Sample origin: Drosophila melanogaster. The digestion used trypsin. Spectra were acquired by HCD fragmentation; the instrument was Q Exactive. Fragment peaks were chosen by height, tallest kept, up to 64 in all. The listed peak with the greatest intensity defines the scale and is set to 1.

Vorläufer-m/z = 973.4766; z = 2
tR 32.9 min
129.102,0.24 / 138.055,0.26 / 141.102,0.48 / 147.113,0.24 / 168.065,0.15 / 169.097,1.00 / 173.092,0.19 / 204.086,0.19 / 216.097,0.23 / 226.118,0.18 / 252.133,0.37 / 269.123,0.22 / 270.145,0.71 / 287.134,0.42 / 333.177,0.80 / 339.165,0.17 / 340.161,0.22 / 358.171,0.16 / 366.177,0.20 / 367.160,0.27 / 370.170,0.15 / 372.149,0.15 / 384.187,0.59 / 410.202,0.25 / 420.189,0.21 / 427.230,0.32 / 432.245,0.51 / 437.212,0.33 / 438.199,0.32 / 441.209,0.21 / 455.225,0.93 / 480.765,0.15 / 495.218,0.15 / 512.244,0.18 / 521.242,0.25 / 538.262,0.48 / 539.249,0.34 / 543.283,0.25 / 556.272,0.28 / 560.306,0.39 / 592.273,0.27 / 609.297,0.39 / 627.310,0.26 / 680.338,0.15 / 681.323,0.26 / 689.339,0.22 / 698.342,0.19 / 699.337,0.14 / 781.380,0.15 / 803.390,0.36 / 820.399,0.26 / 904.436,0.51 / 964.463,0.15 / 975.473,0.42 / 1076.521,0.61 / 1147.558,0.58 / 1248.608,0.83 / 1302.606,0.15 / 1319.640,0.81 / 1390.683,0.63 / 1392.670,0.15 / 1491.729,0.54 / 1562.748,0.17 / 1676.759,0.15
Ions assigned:
* 147.113 = y1
* 333.177 = y3
* 432.245 = y4
* 560.306 = y5
* 803.390 = y7
* 904.436 = y8
* 975.473 = y9
* 1076.521 = y10
* 1147.558 = y11
* 1248.608 = y12
* 1319.640 = y13
* 1390.683 = y14
* 1491.729 = y15
* 169.097 = b2
* 270.145 = b3
* 384.187 = b4
* 455.225 = b5
* 556.272 = b6
* 627.310 = b7
* 698.342 = b8
* 129.102 = y1-H2O
* 1302.606 = y13-NH3
* 252.133 = b3-H2O
* 366.177 = b4-H2O
* 367.160 = b4-NH3
* 437.212 = b5-H2O
* 438.199 = b5-NH3
* 538.262 = b6-H2O
* 539.249 = b6-NH3
* 609.297 = b7-H2O
* 680.338 = b8-H2O
* 681.323 = b8-NH3
* 781.380 = b9-H2O
* 141.102 = a2
* 427.230 = a5
* 964.463 = parent-H2O++
* 173.092 = internal-AT
* 216.097 = internal-TN
* 269.123 = internal-ATN-H2O
* 287.134 = internal-ATN
* 358.171 = internal-ATNA
* 372.149 = internal-NEQ
Match: PATNATAATATATNEQVGEK
Confidence: 0.99
Modifications: none; Calculated mass: 1944.9389 Da; Error: -0.1 ppm; Bond coverage: 16 of 19; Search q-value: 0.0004; Source protein: Trailer hitch, isoform H (tral, M9PF20); Protein positions: 440-459; Taxon: Drosophila melanogaster; Order not fixed by the main ion series: P1-A2, N14-E15, G18-E19